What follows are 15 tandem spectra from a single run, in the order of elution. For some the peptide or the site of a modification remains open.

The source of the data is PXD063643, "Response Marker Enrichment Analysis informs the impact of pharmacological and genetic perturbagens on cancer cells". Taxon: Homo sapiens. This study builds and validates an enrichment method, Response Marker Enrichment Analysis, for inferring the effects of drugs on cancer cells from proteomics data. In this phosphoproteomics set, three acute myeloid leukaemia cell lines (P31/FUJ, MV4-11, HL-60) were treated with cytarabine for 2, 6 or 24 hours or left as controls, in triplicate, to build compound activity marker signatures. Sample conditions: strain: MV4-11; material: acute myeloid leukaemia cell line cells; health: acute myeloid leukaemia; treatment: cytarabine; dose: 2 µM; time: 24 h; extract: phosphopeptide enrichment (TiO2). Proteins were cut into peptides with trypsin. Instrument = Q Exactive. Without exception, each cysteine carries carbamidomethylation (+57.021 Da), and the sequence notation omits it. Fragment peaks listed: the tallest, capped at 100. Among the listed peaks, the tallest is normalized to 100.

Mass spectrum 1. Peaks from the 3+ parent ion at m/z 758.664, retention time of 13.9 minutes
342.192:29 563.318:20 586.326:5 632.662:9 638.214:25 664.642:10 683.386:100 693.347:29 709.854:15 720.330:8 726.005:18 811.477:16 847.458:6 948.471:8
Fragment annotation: [(342.19, "y7++"), (563.32, "y11++"), (586.33, "y6"), (683.39, "y7"), (726.01, "precursor-H3PO4+++"), (811.48, "y8")]
Call: S[+79.9663]PSDAGKS[+79.9663]SGDEGKKPPSGIGR [15%]; alternatively S[+79.9663]PSDAGKSS[+79.9663]GDEGKKPPSGIGR [15%]; alternatively S[+79.9663]PS[+79.9663]DAGKSSGDEGKKPPSGIGR [15%]
Too few site-determining ions to place the modification firmly.

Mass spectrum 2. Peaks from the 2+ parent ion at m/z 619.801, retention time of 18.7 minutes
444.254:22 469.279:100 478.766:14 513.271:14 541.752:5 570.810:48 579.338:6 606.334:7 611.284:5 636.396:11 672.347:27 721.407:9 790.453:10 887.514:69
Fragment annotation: [(444.25, "y8++"), (469.28, "y4"), (478.77, "y9-H3PO4++"), (570.81, "precursor-H3PO4++"), (606.33, "y5"), (611.28, "precursor-NH3++"), (672.35, "b7-H3PO4"), (790.45, "y7"), (887.51, "y8")]
Call: SPS[+79.9663]PALHPPQK [90%]; alternatively S[+79.9663]PSPALHPPQK [10%]
Too few site-determining ions to place the modification firmly.
Modified residues: phosphorylation on S3
Calculated mass: 1237.5856 Da
Order not shown by the fragments: S1-S3, A5-L6, P8-K11

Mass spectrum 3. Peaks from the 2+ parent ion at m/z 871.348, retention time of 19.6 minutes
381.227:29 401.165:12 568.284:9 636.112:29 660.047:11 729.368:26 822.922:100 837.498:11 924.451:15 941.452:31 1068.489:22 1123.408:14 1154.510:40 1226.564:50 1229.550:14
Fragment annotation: [(381.23, "y3"), (729.37, "y6"), (941.45, "y8"), (1154.51, "y11-H3PO4")]
Call: ADMTASGS[+79.9663]PDYGQPHK [75%]; alternatively ADMTAS[+79.9663]GSPDYGQPHK [15%]
Too few site-determining ions to place the modification firmly.

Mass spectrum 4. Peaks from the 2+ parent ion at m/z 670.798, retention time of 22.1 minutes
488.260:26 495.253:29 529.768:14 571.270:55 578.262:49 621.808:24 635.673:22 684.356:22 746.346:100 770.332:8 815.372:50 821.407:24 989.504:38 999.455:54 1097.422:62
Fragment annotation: [(495.25, "y9++"), (529.77, "y10-H3PO4++"), (571.27, "y5"), (621.81, "precursor-H3PO4++"), (684.36, "y6"), (770.33, "b7"), (821.41, "y7"), (989.50, "y9"), (999.46, "b10-H3PO4"), (1097.42, "b10")]
Call: SPS[+79.9663]PAHLPDDPK [80%]; alternatively S[+79.9663]PSPAHLPDDPK [15%]
Too few site-determining ions to place the modification firmly.

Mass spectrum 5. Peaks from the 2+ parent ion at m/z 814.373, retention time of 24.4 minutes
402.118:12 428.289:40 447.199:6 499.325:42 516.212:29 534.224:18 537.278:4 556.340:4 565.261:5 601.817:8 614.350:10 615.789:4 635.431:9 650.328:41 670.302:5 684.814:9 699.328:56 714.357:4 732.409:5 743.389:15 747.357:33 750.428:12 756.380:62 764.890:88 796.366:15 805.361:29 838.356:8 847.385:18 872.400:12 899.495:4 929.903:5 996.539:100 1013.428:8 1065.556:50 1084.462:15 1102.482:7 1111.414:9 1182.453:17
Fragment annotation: [(402.12, "internal PHS[+79.9663]"), (428.29, "y4"), (447.20, "b4-H2O"), (499.33, "y5"), (601.82, "y12-H3PO4++"), (614.35, "y6"), (699.33, "y13++"), (743.39, "y7"), (805.36, "precursor-H2O++"), (899.50, "y9"), (996.54, "y10"), (1065.56, "y11-H3PO4"), (1102.48, "b11-H3PO4"), (1111.41, "b10-H2O"), (1182.45, "b11-H2O")]
Call: ETPHS[+79.9663]PGVEDAPIAK [99%]
Modified residues: phosphorylation on S5
Calculated mass: 1626.7291 Da
Order not shown by the fragments: E1-T2, P3-S5, G7-V8, P12-K15

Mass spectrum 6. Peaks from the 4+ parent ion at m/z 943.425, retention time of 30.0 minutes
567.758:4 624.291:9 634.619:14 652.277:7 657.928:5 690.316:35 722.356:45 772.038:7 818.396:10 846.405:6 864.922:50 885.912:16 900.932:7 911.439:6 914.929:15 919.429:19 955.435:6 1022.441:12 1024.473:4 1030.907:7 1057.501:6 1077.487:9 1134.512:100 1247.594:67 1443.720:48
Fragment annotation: [(567.76, "y11++"), (624.29, "y12++"), (657.93, "b19+++"), (690.32, "y6"), (722.36, "y14++"), (818.40, "y7"), (864.92, "y17++"), (1077.49, "y10"), (1134.51, "y11"), (1247.59, "y12"), (1443.72, "y14")]
Call: KTSIKSHMSGS[+79.9663]PGPGGS[+79.9663]NTAPSTPVIGGSDKPGMEEK [10%]; alternatively KTSIKS[+79.9663]HMSGS[+79.9663]PGPGGSNTAPSTPVIGGSDKPGMEEK [5%]; alternatively KTSIKSHMS[+79.9663]GS[+79.9663]PGPGGSNTAPSTPVIGGSDKPGMEEK [5%]; alternatively KTS[+79.9663]IKSHMSGS[+79.9663]PGPGGSNTAPSTPVIGGSDKPGMEEK [5%]
Too few site-determining ions to place the modification firmly.

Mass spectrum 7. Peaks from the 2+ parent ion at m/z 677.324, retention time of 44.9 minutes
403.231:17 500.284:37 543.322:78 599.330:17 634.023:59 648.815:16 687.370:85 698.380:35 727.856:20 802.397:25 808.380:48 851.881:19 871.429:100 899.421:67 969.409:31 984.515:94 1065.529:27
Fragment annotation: [(543.32, "y5"), (648.82, "y12++"), (687.37, "y7"), (802.40, "y8"), (871.43, "y9-H3PO4"), (969.41, "y9"), (984.52, "y10-H3PO4")]
Call: GTLLS[+79.9663]DGSPALSR [99%]
Modified residues: phosphorylation on S5
Calculated mass: 1352.6337 Da
Order not shown by the fragments: T2-L4, G7-S8, P9-R13

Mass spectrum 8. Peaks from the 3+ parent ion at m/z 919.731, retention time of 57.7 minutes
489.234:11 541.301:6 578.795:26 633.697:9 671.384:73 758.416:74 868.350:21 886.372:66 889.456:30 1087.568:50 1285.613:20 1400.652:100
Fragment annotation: [(489.23, "internal PYID"), (578.80, "y11-H3PO4++"), (671.38, "y6"), (758.42, "y7"), (868.35, "b9-H2O"), (889.46, "y8"), (1285.61, "y12-H3PO4"), (1400.65, "y13-H3PO4")]
Call: GPPEGSETMPYIDES[+79.9663]PTMSPQLSAR [90%]
Modified residues: phosphorylation on S15
Calculated mass: 2756.1711 Da
Order not shown by the fragments: G1-T17, P20-R25

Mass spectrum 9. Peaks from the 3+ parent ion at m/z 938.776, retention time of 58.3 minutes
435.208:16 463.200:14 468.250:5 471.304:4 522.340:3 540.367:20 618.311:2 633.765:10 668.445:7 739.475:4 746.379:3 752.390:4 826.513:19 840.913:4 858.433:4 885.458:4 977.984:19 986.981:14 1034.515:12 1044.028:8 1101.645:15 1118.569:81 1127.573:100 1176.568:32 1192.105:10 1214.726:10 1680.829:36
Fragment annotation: [(435.21, "a4"), (463.20, "b4"), (668.45, "y6"), (739.48, "y7"), (826.51, "y8"), (858.43, "y16-H3PO4++"), (986.98, "y19-H3PO4++"), (1101.65, "y10"), (1127.57, "y22-H3PO4++"), (1176.57, "y22++"), (1214.73, "y11")]
Call: SPMFPALGEAS[+79.9663]SDDDLFQSAKPKPAK [45%]; alternatively SPMFPALGEASS[+79.9663]DDDLFQSAKPKPAK [45%]
Too few site-determining ions to place the modification firmly.

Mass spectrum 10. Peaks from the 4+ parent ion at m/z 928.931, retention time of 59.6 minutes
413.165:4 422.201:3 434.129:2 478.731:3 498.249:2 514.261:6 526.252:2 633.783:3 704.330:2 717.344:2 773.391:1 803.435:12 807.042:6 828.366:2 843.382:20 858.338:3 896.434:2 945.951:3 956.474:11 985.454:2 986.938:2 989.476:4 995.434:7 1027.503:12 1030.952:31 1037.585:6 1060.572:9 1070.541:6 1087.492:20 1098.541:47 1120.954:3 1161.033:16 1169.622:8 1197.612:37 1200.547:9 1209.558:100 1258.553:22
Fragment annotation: [(422.20, "b7++"), (478.73, "b8++"), (514.26, "b9++"), (717.34, "y13++"), (803.44, "y8"), (843.38, "b7"), (956.47, "b8"), (995.43, "y18-H3PO4++"), (1027.50, "b9"), (1030.95, "y19-H3PO4++"), (1060.57, "y10"), (1070.54, "a10"), (1087.49, "y20-H3PO4++"), (1098.54, "b10"), (1161.03, "y21-H3PO4++"), (1169.62, "a11"), (1197.61, "b11"), (1200.55, "y32+++"), (1209.56, "y22-H3PO4++"), (1258.55, "y22++")]
Call: IRAEEEDLAAVPFLAS[+79.9663]DNEEEEDEKGNSGSLIR [90%]
Modified residues: phosphorylation on S16
Calculated mass: 3711.6789 Da
Order not shown by the fragments: R2-D7, P12-E20, E21-D23, E24-K25, G26-R33

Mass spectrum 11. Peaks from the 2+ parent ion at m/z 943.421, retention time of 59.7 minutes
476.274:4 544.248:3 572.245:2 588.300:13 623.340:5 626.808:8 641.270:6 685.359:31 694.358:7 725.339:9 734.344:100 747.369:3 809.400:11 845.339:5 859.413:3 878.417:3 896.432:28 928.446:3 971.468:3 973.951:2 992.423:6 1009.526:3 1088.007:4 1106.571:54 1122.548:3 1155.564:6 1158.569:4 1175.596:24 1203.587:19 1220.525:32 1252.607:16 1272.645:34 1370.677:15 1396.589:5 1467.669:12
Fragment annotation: [(476.27, "y4"), (572.25, "internal PPS[+79.9663]PL"), (588.30, "y11-H3PO4++"), (623.34, "y5"), (685.36, "y13-H3PO4++"), (725.34, "y13-H2O++"), (734.34, "y13++"), (809.40, "y7"), (878.42, "y8-H2O"), (896.43, "y8"), (1009.53, "y9"), (1106.57, "y10"), (1175.60, "y11-H3PO4"), (1272.65, "y12-H3PO4"), (1467.67, "y13")]
Call: EMASPPS[+79.9663]PLSGEFLDTK [99%]
Modified residues: phosphorylation on S7
Calculated mass: 1884.8216 Da
Order not shown by the fragments: E1-S4, P5-S7, G11-E12, L14-K17

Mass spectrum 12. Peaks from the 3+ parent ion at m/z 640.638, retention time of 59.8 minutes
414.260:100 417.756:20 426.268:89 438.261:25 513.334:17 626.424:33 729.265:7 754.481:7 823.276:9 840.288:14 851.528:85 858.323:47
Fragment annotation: [(417.76, "y8-NH3++"), (426.27, "y8++"), (513.33, "y5"), (626.42, "y6"), (729.27, "b7-H3PO4"), (754.48, "y7"), (851.53, "y8"), (858.32, "b8-H3PO4")]
Call: ATNES[+79.9663]EDEIPQLVPIGK [60%]; alternatively AT[+79.9663]NESEDEIPQLVPIGK [30%]
Too few site-determining ions to place the modification firmly.

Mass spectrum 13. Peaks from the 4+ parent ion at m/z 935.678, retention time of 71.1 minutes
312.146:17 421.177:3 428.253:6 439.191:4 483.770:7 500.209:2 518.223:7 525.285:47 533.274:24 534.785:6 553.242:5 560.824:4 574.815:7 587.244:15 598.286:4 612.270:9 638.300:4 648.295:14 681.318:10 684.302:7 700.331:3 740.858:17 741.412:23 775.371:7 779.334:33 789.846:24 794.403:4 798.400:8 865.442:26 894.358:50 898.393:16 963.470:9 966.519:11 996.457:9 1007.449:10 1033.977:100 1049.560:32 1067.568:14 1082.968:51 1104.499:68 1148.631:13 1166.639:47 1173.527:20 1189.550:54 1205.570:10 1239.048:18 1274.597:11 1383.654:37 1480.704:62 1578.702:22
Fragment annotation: [(428.25, "internal ALKD"), (483.77, "b9++"), (518.22, "internal PSFGE"), (525.29, "b10-H2O++"), (533.27, "y4"), (574.82, "b11-H2O++"), (648.30, "y5"), (740.86, "y13-H3PO4++"), (741.41, "b7"), (779.33, "y6"), (789.85, "y13++"), (894.36, "y7"), (966.52, "b9"), (1007.45, "y8"), (1049.56, "b10-H2O"), (1067.57, "b10"), (1082.97, "y19-H3PO4++"), (1104.50, "y9"), (1148.63, "b11-H2O"), (1166.64, "b11"), (1173.53, "y10-H3PO4"), (1383.65, "y12-H3PO4"), (1480.70, "y13-H3PO4"), (1578.70, "y13")]
Call: LAALKDEPQTVPDVPSFGES[+79.9663]PPLS[+79.9663]PIDMDTQER [50%]; alternatively LAALKDEPQTVPDVPS[+79.9663]FGESPPLS[+79.9663]PIDMDTQER [40%]
Too few site-determining ions to place the modification firmly.

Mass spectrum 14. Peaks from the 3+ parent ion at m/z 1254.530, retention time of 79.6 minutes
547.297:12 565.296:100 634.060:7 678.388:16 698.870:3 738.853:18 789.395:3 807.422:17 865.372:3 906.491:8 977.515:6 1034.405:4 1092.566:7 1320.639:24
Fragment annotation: [(565.30, "y5"), (807.42, "y7"), (906.49, "y8"), (1320.64, "y12")]
Call: VEKDYNDLFDGDDMS[+79.9663]NAGDFLNDNAVEIPSFSK [50%]; alternatively VEKDY[+79.9663]NDLFDGDDMSNAGDFLNDNAVEIPSFSK [5%]
Too few site-determining ions to place the modification firmly.

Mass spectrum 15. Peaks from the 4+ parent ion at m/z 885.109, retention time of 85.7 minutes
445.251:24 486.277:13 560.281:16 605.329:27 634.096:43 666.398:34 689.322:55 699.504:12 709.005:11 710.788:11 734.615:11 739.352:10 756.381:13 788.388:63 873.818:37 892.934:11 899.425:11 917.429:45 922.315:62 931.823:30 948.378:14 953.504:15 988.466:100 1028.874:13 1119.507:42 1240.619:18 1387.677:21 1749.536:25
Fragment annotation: [(445.25, "y4"), (560.28, "y5"), (689.32, "y6"), (739.35, "b6-NH3"), (756.38, "b6"), (788.39, "y7"), (899.43, "y8-H2O"), (917.43, "y8"), (922.32, "b15-H2O++"), (988.47, "y9"), (1119.51, "y10")]
Call: QQFHSKPVDS[+79.9663]DS[+79.9663]DDDPLEAFMAEVEDQAAR [80%]